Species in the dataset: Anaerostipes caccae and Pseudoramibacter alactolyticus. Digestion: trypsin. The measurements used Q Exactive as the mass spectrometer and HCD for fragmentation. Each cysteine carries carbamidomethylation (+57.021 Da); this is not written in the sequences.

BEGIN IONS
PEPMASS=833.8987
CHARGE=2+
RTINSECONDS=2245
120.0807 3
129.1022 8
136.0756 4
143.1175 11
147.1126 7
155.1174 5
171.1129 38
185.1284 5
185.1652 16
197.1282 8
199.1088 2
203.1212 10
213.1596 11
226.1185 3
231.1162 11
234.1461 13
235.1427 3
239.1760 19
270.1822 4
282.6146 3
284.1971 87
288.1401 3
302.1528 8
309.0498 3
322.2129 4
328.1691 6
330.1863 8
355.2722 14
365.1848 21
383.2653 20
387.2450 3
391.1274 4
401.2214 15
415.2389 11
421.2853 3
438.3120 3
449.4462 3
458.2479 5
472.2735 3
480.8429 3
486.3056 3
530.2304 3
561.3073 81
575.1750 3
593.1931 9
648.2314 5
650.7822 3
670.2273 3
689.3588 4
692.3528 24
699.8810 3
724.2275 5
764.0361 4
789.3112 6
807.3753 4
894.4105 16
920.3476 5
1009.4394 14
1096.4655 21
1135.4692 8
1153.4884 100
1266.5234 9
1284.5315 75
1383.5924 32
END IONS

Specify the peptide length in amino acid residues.
Its length is 16 residues.

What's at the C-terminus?
Lysine, symbol K.

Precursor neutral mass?
Take the m/z, subtract 1.00728, multiply what remains by 2, and you get 1665.783 Da.

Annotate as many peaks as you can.
- y1 +K, 147.1126
- y2 +S, 234.1461
- y3 +M, 365.1848
- y5 +PV, 561.3073
- y6 +M, 692.3528
- y7 +D, 807.3753
- y8 +S, 894.4105
- y9 +D, 1009.4394
- y10 +S, 1096.4655
- y11 +G, 1153.4884
- y12 +M, 1284.5315
- y13 +V, 1383.5924
- b2 +VA, 171.1129
- b3 +I, 284.1971
- b4 +V, 383.2653
- y1-H2O, 129.1022
- y11-H2O, 1135.4692
- y12-H2O, 1266.5234
- a2, 143.1175
- a4, 355.2722
- int AI, 185.1284
- int IV-CO, 185.1652
- int PV, 197.1282
- int VM-CO, 203.1212
- int IV, 213.1596
- int VM, 231.1162
- int VMG, 288.1401
- int MPV, 328.1691
- int MGSD, 391.1274
- int IVMG, 401.2214
- int AIVM, 415.2389

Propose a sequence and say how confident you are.
1) VAIVMGSDSDMPVMSK, probability 99%

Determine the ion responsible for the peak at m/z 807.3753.
It is y7 at m/z 807.3753: the last 7 residues (DMPVMSK), charge 1+.